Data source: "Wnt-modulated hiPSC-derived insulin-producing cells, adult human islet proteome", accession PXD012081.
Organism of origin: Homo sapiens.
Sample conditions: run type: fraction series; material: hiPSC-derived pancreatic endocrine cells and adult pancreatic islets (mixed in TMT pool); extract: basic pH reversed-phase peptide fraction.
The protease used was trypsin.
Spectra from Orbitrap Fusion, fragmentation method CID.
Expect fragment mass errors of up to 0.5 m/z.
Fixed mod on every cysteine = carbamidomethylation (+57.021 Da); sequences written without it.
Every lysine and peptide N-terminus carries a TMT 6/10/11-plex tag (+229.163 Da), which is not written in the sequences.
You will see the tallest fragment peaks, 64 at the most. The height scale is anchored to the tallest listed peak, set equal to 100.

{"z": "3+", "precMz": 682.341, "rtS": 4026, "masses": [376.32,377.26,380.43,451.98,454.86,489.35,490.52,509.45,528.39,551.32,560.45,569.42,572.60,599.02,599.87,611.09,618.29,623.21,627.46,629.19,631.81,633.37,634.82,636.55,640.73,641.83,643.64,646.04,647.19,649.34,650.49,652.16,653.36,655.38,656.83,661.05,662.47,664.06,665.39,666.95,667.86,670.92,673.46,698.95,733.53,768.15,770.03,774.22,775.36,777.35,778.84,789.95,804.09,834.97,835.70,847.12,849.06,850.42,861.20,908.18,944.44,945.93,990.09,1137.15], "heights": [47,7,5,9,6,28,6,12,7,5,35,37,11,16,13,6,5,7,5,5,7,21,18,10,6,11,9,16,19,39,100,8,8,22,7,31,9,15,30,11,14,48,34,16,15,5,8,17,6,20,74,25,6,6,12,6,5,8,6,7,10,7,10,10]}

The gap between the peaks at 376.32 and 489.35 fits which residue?
Subtraction gives 113.03, which matches the residue mass of leucine or isoleucine (L/I) (113.08).

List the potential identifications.
TVNTESEM(ox)MQCLK (0.98)

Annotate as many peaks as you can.
376.32 y1+
377.26 y1+ iso1
454.86 y5++
489.35 y2+
490.52 y2+ iso1
528.39 y6++
560.45 b8-H2O++
569.42 b8++
634.82 b9++
636.55 y8++
649.34 y3+
698.95 b10++
774.22 b5+
775.36 b5+ iso1
777.35 y4+
778.84 b11++
835.70 b12++